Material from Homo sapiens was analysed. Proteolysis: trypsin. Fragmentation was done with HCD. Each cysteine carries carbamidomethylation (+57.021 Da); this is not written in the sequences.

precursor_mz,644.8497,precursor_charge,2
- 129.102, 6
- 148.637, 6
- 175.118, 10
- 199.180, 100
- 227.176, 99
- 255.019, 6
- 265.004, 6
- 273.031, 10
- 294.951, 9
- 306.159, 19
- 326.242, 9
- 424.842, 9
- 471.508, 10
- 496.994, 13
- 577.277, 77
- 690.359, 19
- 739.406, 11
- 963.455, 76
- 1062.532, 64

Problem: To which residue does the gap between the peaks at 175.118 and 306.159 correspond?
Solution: The residue matching the gap of 131.041 is methionine (M), residue mass 131.040.

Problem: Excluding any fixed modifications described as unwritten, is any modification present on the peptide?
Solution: Yes (deamidation on Q6).

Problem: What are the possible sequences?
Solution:
  LLVGSQ[+0.9840]IAAEMR, probability 99%

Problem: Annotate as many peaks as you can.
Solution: 175.118 -> y_1, 306.159 -> y_2, 577.277 -> y_5, 690.359 -> y_6, 963.455 -> y_9, 1062.532 -> y_10, 227.176 -> b_2, 326.242 -> b_3, 199.180 -> a_2